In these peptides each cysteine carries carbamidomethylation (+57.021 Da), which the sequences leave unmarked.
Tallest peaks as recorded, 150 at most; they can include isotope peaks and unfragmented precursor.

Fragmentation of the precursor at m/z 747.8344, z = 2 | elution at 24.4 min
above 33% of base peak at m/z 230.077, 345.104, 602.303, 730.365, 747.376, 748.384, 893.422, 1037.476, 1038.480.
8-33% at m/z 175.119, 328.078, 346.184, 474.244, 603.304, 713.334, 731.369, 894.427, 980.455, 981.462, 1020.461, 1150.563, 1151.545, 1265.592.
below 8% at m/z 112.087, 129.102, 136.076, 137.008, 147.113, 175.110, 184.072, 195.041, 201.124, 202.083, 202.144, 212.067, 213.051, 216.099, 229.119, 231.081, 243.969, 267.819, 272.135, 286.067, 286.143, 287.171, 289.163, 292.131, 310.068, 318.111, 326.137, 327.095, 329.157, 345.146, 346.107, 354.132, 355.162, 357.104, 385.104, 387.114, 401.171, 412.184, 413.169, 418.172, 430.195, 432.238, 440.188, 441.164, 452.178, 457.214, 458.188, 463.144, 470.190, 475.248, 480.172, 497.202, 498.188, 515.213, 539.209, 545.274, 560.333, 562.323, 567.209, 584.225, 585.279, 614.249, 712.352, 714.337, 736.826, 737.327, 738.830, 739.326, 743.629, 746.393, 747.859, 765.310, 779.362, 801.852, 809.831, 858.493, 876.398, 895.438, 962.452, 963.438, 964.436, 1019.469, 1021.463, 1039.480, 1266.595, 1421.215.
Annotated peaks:
112.087  imm(R-NH3)
136.076  imm(Y)
175.119  y1+
201.124  internal-DL-CO
202.083  a2+
212.067  b2-H2O+
213.051  b2-NH3+
229.119  internal-DL
230.077  b2+
231.081  b2+ isotope
272.135  y2-NH3+
286.143  internal-DLG
289.163  y2+
292.131  internal-YQ
327.095  b3-H2O+
328.078  b3-NH3+
329.157  y3-NH3+
345.104  b3+
346.107  b3+ isotope
346.184  y3+
430.195  a4+
441.164  b4-NH3+
457.214  y4-NH3+
458.188  b4+
474.244  y4+
475.248  y4+ isotope
497.202  b5-H2O+
498.188  b5-NH3+
515.213  b5+
545.274  y5+
584.225  b6-H2O+
585.279  y6-NH3+
602.303  y6+
603.304  y6+ isotope
713.334  y7-NH3+
714.337  y7-NH3+ isotope
730.365  y7+
731.369  y7+ isotope
738.830  prec-H2O++
739.326  prec-NH3++
765.310  b7+
876.398  y8-NH3+
893.422  y8+
894.427  y8+ isotope
895.438  y8+ 2nd isotope
962.452  y9-H2O+
963.438  y9-NH3+
964.436  y9-NH3+ isotope
980.455  y9+
981.462  y9+ isotope
1019.469  y10-H2O+
1020.461  y10-NH3+
1021.463  y10-NH3+ isotope
1037.476  y10+
1038.480  y10+ isotope
1039.480  y10+ 2nd isotope
1150.563  y11+
1265.592  y12+
1266.595  y12+ isotope
Best match: NDDLGSYQGAQGNR
Probability: 99%
Formula: C59H91N21O25
Calculated mass: 1493.6495 Da
Error: +3.2 ppm
Intensity explained: 79%
Protein's organism: Homo sapiens
Measured neutral mass: 1493.654 Da

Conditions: The biological material was derived from Homo sapiens. Ion dissociation was performed by HCD.